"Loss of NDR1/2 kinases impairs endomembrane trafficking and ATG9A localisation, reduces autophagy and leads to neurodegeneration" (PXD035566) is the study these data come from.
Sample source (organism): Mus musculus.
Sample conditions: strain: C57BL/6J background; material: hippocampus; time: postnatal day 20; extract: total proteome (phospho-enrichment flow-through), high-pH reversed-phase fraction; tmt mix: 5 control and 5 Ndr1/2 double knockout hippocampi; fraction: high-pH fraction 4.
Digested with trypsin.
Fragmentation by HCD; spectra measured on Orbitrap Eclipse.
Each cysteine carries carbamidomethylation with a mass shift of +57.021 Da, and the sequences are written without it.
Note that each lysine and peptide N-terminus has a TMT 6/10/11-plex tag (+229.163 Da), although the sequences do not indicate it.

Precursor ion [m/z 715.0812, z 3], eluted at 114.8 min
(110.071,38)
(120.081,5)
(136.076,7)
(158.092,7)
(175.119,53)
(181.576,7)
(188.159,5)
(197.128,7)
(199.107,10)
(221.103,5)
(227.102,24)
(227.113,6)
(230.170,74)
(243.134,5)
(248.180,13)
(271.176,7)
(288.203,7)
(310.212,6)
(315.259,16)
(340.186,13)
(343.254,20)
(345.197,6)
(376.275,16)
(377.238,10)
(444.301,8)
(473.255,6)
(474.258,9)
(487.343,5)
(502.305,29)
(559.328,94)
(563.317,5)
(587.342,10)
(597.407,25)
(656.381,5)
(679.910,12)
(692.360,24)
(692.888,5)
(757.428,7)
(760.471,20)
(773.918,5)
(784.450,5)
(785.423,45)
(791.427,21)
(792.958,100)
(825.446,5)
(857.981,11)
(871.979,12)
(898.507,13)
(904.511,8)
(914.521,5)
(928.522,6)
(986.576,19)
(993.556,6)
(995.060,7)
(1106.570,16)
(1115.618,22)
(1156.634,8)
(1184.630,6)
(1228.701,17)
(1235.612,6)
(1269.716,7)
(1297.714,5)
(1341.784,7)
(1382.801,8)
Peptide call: ITDPEILESRYPVILR (near certain)
Elemental formula: C95[13C]4H164N23[15N]O28
Theoretical neutral mass: 2142.2251 Da
Mass error: -1.6 ppm
Share of listed intensity explained: 71%
Cleavages seen: 12 of 15
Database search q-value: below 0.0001
From protein: 5-oxoprolinase (Oplah, Q8K010)
Precursor neutral mass: 2142.222 Da
Order not shown by the fragments: L7-E8, S9-R10, P12-V13
Matched peaks: imm Y = 136.08 | y1-NH3 = 158.09 | y1 = 175.12 | internal PV = 197.13 | internal PE-CO = 199.11 | internal PE = 227.10 | whole tag = 230.17 | internal EI = 243.13 | y2-NH3 = 271.18 | y2 = 288.20 | internal PVI = 310.21 | a1 = 315.26 | internal PEI = 340.19 | b1 = 343.25 | b2 = 444.30 | y8++ = 502.31 | b3 = 559.33 | y5 = 597.41 | b4 = 656.38 | y11++ = 679.91 | a5 = 757.43 | y6 = 760.47 | b11++ = 773.92 | y13-NH3++ = 784.45 | b5 = 785.42 | y13++ = 792.96 | b13++ = 871.98 | b6 = 898.51 | b14++ = 928.52 | y8-NH3 = 986.58 | y9-NH3 = 1115.62 | y10-NH3 = 1228.70 | y11-NH3 = 1341.78